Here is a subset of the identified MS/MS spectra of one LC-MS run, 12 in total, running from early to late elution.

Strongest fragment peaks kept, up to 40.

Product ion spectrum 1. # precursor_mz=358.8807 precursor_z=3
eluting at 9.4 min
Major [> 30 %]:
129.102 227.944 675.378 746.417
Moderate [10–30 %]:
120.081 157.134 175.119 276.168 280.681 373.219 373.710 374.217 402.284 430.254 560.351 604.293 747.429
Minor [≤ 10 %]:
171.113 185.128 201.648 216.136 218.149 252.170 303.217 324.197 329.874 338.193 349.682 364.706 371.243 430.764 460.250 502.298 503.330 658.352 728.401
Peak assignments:
y1: 175.12
y2: 303.22
y3: 402.28
y3^2: 201.65
y4: 503.33
y4^2: 252.17
y5: 560.35
y5^2: 280.68
y6: 675.38
y6^2: 338.19
y7: 746.42
y7^2: 373.71
y8^2: 430.25
b2: 216.14
y6-17: 658.35
y7-18: 728.40
y7-18^2: 364.71
internal IA-28: 157.13
internal IA: 185.13
Peptide: SKIADGTVKR
Posterior probability: 99%
Mods: none
Monoisotopic mass: 1073.6193 Da
Error: +0.9 ppm
Residues whose order the peaks leave open: S1-K2

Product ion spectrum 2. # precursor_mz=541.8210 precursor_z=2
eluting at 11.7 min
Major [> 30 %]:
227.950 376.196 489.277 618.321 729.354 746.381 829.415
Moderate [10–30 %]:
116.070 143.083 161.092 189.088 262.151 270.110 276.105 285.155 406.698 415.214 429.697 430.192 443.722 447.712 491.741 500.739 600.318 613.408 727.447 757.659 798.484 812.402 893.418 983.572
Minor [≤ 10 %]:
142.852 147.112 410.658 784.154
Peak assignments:
y1: 147.11
y5: 613.41
y6: 727.45
y7: 798.48
y9: 983.57
b3: 285.16
Peptide: VGQANPKLQK
Posterior probability: 90%
Mods: none
Monoisotopic mass: 1081.6244 Da
Error: +2.8 ppm
Residues whose order the peaks leave open: G2-Q3, P6-Q9
Looks chimeric with: STM(ox)QELNSR, 2+, precursor 541.25. Ions: b2 189.09, y2 262.15, y3 376.20, y4 489.28, y5 618.32, y6 746.38, y7 893.42

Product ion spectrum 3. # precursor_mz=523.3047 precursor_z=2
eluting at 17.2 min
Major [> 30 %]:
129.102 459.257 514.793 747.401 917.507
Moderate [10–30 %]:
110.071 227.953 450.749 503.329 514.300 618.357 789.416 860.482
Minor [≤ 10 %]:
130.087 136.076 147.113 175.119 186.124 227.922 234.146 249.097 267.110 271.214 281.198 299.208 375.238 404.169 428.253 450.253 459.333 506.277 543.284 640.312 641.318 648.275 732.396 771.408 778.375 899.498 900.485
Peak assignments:
y1: 147.11
y4: 503.33
y5: 618.36
y6: 747.40
y7: 860.48
y8: 917.51
y8^2: 459.26
b2: 186.12
b3: 299.21
b4: 428.25
b5: 543.28
b8: 899.50
b8^2: 450.25
y1-18: 129.10
y1-17: 130.09
y8-17: 900.49
y8-17^2: 450.75
b3-18: 281.20
a3: 271.21
precursor-18^2: 514.30
precursor-17^2: 514.79
Peptide: KGIEDSLRK
Posterior probability: 99%
Mods: none
Monoisotopic mass: 1044.5928 Da
Error: +2.0 ppm
Residues whose order the peaks leave open: S6-R8

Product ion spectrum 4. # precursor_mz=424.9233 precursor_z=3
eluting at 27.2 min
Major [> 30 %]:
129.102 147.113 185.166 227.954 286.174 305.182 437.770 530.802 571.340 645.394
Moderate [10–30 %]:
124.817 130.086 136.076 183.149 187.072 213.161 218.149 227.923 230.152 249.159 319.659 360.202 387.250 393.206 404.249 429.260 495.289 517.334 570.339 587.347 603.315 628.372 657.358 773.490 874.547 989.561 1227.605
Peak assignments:
y1: 147.11
y2: 218.15
y3: 305.18
y4: 404.25
y5: 517.33
y6: 645.39
y7: 773.49
y7^2: 387.25
y8: 874.55
y8^2: 437.77
y9: 989.56
y9^2: 495.29
y10^2: 530.80
y11^2: 587.35
b2: 213.16
b6: 628.37
y1-18: 129.10
y1-17: 130.09
y8-17^2: 429.26
a2: 185.17
internal AD: 187.07
internal TK: 230.15
Peptide: VLADTKQLVSAK
Posterior probability: 99%
Mods: none
Monoisotopic mass: 1271.7449 Da
Error: +2.5 ppm
Residues whose order the peaks leave open: none

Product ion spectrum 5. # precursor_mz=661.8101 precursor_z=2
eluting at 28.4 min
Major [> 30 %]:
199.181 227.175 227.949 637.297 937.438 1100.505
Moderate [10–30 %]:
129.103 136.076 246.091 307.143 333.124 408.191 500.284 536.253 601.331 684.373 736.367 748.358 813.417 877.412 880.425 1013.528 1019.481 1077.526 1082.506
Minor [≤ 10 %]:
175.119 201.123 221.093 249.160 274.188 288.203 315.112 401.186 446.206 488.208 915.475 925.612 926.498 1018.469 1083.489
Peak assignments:
y1: 175.12
y2: 274.19
y4: 500.28
y5: 601.33
y7: 877.41
y9: 1077.53
b2: 246.09
b3: 333.12
b4: 446.21
y6-64: 684.37
y7-64: 813.42
y8-64: 926.50
y9-64: 1013.53
b3-18: 315.11
Peptide: MNSLEM(ox)TPEVR
Posterior probability: 99%
Mods: oxidation on M6
Monoisotopic mass: 1321.6006 Da
Error: +3.8 ppm
Residues whose order the peaks leave open: M1-N2, E5-M6, P8-E9

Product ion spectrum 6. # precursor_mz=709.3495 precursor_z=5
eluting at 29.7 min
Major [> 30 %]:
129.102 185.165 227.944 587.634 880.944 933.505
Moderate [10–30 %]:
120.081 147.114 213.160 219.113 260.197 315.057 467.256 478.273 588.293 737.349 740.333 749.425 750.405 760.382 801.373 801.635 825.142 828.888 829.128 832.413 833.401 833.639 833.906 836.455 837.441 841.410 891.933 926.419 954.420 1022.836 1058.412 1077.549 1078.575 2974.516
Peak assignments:
y1: 147.11
y2: 260.20
y6: 749.43
y7: 836.46
y8: 933.51
y8^2: 467.26
y10: 1077.55
y14^2: 760.38
y16^2: 832.41
y17^2: 880.94
y17^3: 587.63
b2: 213.16
b4: 478.27
b15^2: 891.93
y1-18: 129.10
a2: 185.17
imm. F: 120.08
Peptide: VLQHYQDRDKPEESGPGSGQKEGSPSFDQVIK
Posterior probability: 90%
Mods: none
Monoisotopic mass: 3541.7074 Da
Error: +1.1 ppm
Residues whose order the peaks leave open: V1-L2, Q3-H4, Y5-G15, G17-S18, G19-E22, G23-S24, F27-V30

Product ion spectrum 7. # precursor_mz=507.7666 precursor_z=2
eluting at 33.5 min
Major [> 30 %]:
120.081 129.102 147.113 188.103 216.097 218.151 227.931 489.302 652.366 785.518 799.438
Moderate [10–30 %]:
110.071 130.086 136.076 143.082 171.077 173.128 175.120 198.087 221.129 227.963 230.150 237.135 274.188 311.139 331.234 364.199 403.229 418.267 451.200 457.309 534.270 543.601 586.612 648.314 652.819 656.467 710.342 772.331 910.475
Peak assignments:
y1: 147.11
y2: 218.15
y3: 331.23
y4: 418.27
y5: 489.30
y6: 652.37
y7: 799.44
b2: 216.10
y1-18: 129.10
y1-17: 130.09
b2-18: 198.09
a2: 188.10
internal FY: 311.14
imm. F: 120.08
imm. Y: 136.08
Peptide: NTFYASIAK
Posterior probability: 99%
Mods: none
Monoisotopic mass: 1013.5182 Da
Error: +0.4 ppm
Residues whose order the peaks leave open: N1-T2

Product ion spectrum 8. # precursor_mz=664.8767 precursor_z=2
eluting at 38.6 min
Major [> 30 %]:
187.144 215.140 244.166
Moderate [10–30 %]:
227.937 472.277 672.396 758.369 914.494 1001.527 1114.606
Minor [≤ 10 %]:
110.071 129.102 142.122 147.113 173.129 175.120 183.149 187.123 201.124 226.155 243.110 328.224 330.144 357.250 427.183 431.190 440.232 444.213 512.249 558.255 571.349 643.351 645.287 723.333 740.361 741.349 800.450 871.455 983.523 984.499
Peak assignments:
y1: 147.11
y2: 244.17
y3: 357.25
y4: 472.28
y5: 571.35
y6: 672.40
y7: 800.45
y8: 914.49
y9: 1001.53
y10: 1114.61
b2: 215.14
b3: 328.22
y1-18: 129.10
y2-18: 226.16
y9-18: 983.52
y9-17: 984.50
a2: 187.14
internal LS-28: 173.13
internal LS: 201.12
internal NQ: 243.11
internal SNQ: 330.14
internal SNQT: 431.19
Peptide: TILSNQTVDIPK
Posterior probability: 99%
Mods: none
Monoisotopic mass: 1327.7347 Da
Error: +3.1 ppm
Residues whose order the peaks leave open: T1-I2

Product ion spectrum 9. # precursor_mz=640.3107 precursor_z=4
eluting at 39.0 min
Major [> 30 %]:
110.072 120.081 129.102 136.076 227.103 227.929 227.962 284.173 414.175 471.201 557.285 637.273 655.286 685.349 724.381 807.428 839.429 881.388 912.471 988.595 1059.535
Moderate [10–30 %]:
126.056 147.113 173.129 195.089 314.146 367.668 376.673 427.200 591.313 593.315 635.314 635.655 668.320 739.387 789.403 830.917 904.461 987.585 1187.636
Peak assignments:
y1: 147.11
y2: 284.17
y4: 557.29
y5: 685.35
y7: 912.47
y8: 1059.54
y9: 1187.64
y11^2: 724.38
y13^2: 839.43
y15^3: 635.31
b3: 414.18
b4: 471.20
b6: 655.29
b7^2: 376.67
b8: 881.39
y1-18: 129.10
y5-17: 668.32
y13-64^2: 807.43
y13-17^2: 830.92
b6-18: 637.27
b7-18^2: 367.67
internal HG: 195.09
internal PE: 227.10
imm. H: 110.07
imm. F: 120.08
Peptide: FEHGPSPETEM(ox)IKFNLQC(cam)LHK
Posterior probability: 99%
Mods: oxidation on M11 and carbamidomethylation on C18
Monoisotopic mass: 2557.2094 Da
Error: +1.7 ppm
Residues whose order the peaks leave open: F1-H3, P5-S6, T9-E10, M11-I12, N15-L16, C18-L19

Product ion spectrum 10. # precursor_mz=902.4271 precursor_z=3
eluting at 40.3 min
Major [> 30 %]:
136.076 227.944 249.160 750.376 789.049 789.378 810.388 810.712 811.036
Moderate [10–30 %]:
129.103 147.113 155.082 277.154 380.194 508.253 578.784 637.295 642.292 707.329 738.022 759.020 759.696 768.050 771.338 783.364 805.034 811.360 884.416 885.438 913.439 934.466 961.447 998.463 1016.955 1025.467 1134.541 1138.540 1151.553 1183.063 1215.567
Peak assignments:
y1: 147.11
y5: 642.29
y6: 771.34
y7: 884.42
y8: 998.46
y15^2: 961.45
y16^2: 1025.47
b2: 277.15
b8: 913.44
y1-18: 129.10
y8-64: 934.47
y16-17^2: 1016.96
a2: 249.16
internal PGPQ: 380.19
internal PGPQQ: 508.25
internal PGPQQE: 637.30
imm. Y: 136.08
Peptide: YLPGPQQEIYKDM(ox)QNLENYM(ox)AK
Posterior probability: 90%
Mods: oxidation on M13 and oxidation on M20
Monoisotopic mass: 2704.2513 Da
Error: +3.0 ppm
Residues whose order the peaks leave open: Y1-L2, P3-Q6, I9-Q14, N18-A21

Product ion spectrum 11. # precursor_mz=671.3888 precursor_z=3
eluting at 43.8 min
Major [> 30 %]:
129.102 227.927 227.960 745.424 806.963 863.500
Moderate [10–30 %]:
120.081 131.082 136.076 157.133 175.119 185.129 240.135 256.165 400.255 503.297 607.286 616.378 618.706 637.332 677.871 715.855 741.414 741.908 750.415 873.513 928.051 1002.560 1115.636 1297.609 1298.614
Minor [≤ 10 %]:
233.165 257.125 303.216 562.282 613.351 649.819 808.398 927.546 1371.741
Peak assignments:
y1: 175.12
y4: 503.30
y5: 616.38
y6: 745.42
y7: 873.51
y8: 1002.56
y9: 1115.64
y12^2: 750.42
y13^2: 806.96
y14^2: 863.50
y15^2: 927.55
b4: 400.26
y10-18^2: 613.35
y11-17^2: 677.87
y12-18^2: 741.41
y12-17^2: 741.91
a2: 131.08
internal QQ: 257.13
y15^2 iso1: 928.05
Peptide: SAKLIQQQLEKELNTLR
Posterior probability: 99%
Mods: none
Monoisotopic mass: 2011.1426 Da
Error: +1.0 ppm
Residues whose order the peaks leave open: S1-A2, N14-L16

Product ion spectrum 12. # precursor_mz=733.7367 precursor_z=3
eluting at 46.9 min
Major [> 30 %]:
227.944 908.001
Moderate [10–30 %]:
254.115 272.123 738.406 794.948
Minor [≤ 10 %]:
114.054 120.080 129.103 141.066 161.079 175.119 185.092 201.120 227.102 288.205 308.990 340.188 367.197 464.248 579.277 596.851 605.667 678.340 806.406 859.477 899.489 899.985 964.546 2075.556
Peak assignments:
y1: 175.12
y2: 288.21
y10^2: 596.85
y13^2: 738.41
y14^2: 794.95
y15^2: 859.48
y16^2: 908.00
y17^2: 964.55
b1: 114.05
b2: 185.09
b3: 272.12
y16-17^2: 899.49
b3-18: 254.12
b4-18: 367.20
b5-18: 464.25
internal PE: 227.10
internal LPE: 340.19
y16-17^2 iso1: 899.99
Peptide: (ac)-AASLPELPADRVQHIAAELR
Posterior probability: 99%
Mods: acetylation on the N-terminus
Monoisotopic mass: 2198.1808 Da
Error: +3.4 ppm
Residues whose order the peaks leave open: P8-D10, R11-E18

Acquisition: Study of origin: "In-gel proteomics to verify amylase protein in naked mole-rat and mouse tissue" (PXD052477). Organisms in this study: Mus musculus and Heterocephalus glaber. Sample details: extract: in-gel tryptic digest. enzyme=trypsin. Data were collected with HCD fragmentation on Orbitrap Exploris 480.